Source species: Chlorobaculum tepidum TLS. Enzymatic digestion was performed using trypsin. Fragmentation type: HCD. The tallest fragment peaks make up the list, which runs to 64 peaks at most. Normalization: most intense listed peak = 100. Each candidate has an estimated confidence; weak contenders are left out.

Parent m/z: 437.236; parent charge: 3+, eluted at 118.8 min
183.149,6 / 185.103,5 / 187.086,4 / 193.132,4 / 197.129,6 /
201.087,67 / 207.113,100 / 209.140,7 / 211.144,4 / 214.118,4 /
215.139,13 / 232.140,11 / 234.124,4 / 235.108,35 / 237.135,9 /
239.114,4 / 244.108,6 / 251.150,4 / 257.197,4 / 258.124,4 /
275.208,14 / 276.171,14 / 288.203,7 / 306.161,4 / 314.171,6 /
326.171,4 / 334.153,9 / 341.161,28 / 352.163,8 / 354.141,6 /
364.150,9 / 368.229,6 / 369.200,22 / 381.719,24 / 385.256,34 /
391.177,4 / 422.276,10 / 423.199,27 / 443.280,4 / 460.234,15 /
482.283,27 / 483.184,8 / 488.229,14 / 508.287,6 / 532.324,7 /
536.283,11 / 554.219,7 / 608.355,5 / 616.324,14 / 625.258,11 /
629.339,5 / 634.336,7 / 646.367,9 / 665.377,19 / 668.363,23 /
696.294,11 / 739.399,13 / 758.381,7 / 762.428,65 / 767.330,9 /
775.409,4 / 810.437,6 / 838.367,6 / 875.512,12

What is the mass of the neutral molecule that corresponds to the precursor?
Applying (m/z − 1.00728) × 3 yields 1308.686 Da.

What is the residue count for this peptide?
It has 11 residues.

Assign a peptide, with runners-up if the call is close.
1. AYAELPGWFKK [99%]

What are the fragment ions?
207.113 [a2]; 235.108 [b2]; 257.197 [y2-H2O]; 275.208 [y2]; 314.171 [int. AEL]; 341.161 [int. PGW]; 364.150 [int. YAE]; 381.719 [y6++]; 391.177 [int. GWF]; 422.276 [y3]; 488.229 [int. PGWF]; 608.355 [y4]; 616.324 [int. PGWFK]; 665.377 [y5]; 762.428 [y6]; 875.512 [y7]
Probable co-eluting peptide: HVDALENFPLR [z=3] - 237.135 [b2]; 288.203 [y2]; 352.163 [b3]; 385.256 [y3]; 423.199 [b4]; 532.324 [y4]; 536.283 [b5]; 646.367 [y5]; 775.409 [y6]